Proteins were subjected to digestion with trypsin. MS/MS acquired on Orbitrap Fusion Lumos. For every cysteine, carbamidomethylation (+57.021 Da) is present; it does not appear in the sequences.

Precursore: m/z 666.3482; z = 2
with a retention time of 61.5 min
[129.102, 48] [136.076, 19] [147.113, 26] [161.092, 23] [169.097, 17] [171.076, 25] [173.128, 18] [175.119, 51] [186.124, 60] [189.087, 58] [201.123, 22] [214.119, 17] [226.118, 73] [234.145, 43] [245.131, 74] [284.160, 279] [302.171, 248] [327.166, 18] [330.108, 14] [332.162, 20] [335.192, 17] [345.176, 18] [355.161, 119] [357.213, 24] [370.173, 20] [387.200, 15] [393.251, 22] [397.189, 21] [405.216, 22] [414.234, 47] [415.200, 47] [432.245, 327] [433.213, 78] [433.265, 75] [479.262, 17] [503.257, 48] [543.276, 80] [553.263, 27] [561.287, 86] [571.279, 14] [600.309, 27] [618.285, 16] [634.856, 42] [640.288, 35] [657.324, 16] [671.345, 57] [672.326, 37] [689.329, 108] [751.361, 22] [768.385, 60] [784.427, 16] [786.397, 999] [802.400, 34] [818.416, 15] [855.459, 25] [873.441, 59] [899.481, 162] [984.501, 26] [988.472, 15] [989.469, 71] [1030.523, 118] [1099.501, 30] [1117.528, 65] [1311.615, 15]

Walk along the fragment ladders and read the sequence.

The uncharged mass of the precursor at m/z 666.3482 (2+) is 1330.682 Da.

y-ion series, C-terminus onward, starting at 19.018 (water plus a proton):
y1 147.113: +128.095 = K
y2 234.145: +87.032 = S
y3 335.192: +101.047 = T
y4 432.245: +97.053 = P
y5 561.287: +129.042 = E
y7 786.397: +225.110 = a gap (could be P + Q, in either order)
y8 899.481: +113.084 = L/I
y9 1030.523: +131.042 = M
Difference between MH+ and the last y ion: 301.17 = a gap, left open

For the b series, read from the N-terminus and start from a proton (1.007):
b2 189.087: +188.080 = a gap (could be G + M, or S + T, in either order)
b3 302.171: +113.084 = L/I
b4 433.213: +131.042 = M

Partial sequence: {188.080}LML{225.110}EPTSK. Mass does not tell L from I, so L stands for either.

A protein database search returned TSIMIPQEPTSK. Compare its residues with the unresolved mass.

188.080 = TS (calculated 188.080)
225.110 = PQ (calculated 225.111)
Its calculated mass is 1330.680 Da, and the precursor gives 1330.682.

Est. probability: 99%
Fragment matches: 129.10 -> y1-H2O; 147.11 -> y1; 161.09 -> a2; 171.08 -> b2-H2O; 173.13 -> int. SI-CO; 189.09 -> b2; 201.12 -> int. SI; 226.12 -> int. PQ; 234.15 -> y2; 245.13 -> int. IM; 284.16 -> b3-H2O; 302.17 -> b3; 332.16 -> int. SIM; 335.19 -> y3; 345.18 -> y6++; 355.16 -> int. PQE; 405.22 -> a4; 414.23 -> y4-H2O; 415.20 -> b4-H2O; 432.25 -> y4; 433.21 -> b4; 543.28 -> y5-H2O; 553.26 -> int. PQEPT; 561.29 -> y5; 672.33 -> y6-NH3; 768.39 -> y7-H2O; 786.40 -> y7; 899.48 -> y8; 1030.52 -> y9
Likely interfering peptide: NVQDAIADAEQR, charge 2, m/z 665.32; its peaks: 175.12 -> y1; 214.12 -> b2; 503.26 -> y4; 618.29 -> y5; 802.40 -> y7; 873.44 -> y8; 988.47 -> y9